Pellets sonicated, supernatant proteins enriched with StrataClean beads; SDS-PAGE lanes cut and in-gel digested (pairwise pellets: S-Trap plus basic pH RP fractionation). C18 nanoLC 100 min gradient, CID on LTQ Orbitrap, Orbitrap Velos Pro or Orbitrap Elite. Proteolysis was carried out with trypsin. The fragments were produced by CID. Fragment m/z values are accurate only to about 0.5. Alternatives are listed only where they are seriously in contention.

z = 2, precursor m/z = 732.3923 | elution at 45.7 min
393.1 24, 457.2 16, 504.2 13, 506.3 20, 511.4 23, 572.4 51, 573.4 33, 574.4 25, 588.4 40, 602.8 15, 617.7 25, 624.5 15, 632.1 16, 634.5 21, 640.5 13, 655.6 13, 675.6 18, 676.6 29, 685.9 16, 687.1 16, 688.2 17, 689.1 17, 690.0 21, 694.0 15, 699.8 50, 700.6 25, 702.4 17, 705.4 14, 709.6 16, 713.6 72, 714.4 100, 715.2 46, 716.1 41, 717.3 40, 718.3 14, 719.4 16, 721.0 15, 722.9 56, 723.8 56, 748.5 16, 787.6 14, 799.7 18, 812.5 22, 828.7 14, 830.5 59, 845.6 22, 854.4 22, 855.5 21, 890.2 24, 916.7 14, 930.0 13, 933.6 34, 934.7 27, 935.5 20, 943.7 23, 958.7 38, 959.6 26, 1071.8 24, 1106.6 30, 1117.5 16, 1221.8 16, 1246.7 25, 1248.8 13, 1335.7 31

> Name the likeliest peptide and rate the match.
KNDYILELQEAK (99%)

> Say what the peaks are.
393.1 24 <?>, 457.2 16 <y4-H2O>, 504.2 13 <b4-NH3>, 506.3 20 <?>, 511.4 23 <?>, 572.4 51 <?>, 573.4 33 <?>, 574.4 25 <?>, 588.4 40 <y5>, 602.8 15 <?>, 617.7 25 <?>, 624.5 15 <?>, 632.1 16 <?>, 634.5 21 <?>, 640.5 13 <?>, 655.6 13 <?>, 675.6 18 <?>, 676.6 29 <?>, 685.9 16 <?>, 687.1 16 <?>, 688.2 17 <?>, 689.1 17 <?>, 690.0 21 <?>, 694.0 15 <?>, 699.8 50 <?>, 700.6 25 <?>, 702.4 17 <?>, 705.4 14 <?>, 709.6 16 <?>, 713.6 72 <?>, 714.4 100 <?>, 715.2 46 <?>, 716.1 41 <?>, 717.3 40 <?>, 718.3 14 <?>, 719.4 16 <?>, 721.0 15 <?>, 722.9 56 <precursor-H2O++>, 723.8 56 <?>, 748.5 16 <?>, 787.6 14 <?>, 799.7 18 <?>, 812.5 22 <y7-H2O>, 828.7 14 <?>, 830.5 59 <y7>, 845.6 22 <?>, 854.4 22 <?>, 855.5 21 <?>, 890.2 24 <?>, 916.7 14 <?>, 930.0 13 <?>, 933.6 34 <?>, 934.7 27 <?>, 935.5 20 <?>, 943.7 23 <y8>, 958.7 38 <?>, 959.6 26 <?>, 1071.8 24 <?>, 1106.6 30 <y9>, 1117.5 16 <b9>, 1221.8 16 <y10>, 1246.7 25 <b10>, 1248.8 13 <?>, 1335.7 31 <y11>